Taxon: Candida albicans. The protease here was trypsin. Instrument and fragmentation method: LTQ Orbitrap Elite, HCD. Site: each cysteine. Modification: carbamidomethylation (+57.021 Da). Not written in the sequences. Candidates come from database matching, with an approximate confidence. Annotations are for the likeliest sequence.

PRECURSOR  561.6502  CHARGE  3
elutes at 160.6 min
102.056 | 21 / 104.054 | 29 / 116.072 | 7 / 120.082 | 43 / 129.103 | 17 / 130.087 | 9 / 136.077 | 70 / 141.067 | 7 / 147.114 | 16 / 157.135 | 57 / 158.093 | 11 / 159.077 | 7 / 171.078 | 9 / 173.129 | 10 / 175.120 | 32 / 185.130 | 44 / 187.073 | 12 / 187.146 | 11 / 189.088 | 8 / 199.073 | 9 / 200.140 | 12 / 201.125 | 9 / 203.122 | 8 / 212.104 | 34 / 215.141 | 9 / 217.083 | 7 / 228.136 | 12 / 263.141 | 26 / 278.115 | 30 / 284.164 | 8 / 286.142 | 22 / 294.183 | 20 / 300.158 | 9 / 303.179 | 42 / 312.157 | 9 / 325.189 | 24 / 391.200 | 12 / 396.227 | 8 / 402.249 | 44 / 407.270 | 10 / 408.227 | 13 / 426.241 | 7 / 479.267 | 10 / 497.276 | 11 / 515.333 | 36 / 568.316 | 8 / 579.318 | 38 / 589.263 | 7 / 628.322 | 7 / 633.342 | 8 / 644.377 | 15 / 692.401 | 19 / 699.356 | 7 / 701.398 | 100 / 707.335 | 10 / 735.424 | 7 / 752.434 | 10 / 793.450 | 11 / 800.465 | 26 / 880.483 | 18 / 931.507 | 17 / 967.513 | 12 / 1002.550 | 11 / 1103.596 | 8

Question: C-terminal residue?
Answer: Arginine, symbol R.

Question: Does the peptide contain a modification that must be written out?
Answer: The answer is no.

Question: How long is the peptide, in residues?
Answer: 17 residues long.

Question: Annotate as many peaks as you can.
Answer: {"175.120": "y1 +R", "303.179": "y3 +GA", "402.249": "y4 +V", "515.333": "y5 +L", "644.377": "y6 +E", "701.398": "y7 +G", "800.465": "y8 +V", "931.507": "y9 +M", "1002.550": "y10 +A", "1103.596": "y11 +T", "185.130": "b2 +AI", "752.434": "b8", "158.093": "y1-NH3", "157.135": "a2", "159.077": "int GE-CO", "187.073": "int GE", "187.146": "int LT-CO", "200.140": "int NL-CO", "212.104": "int PN", "215.141": "int LT", "228.136": "int NL", "286.142": "int VGE", "300.158": "int GEL", "325.189": "int PNL", "396.227": "int IAPN", "426.241": "int PNLT", "497.276": "int PNLTA", "102.056": "imm. E", "104.054": "imm. M"}

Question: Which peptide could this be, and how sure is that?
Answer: AIAPNLTAMVGELVGAR (confident, 99%)

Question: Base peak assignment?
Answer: At m/z 701.398: y7, corresponding to the last 7 residues (GELVGAR), charge 1+.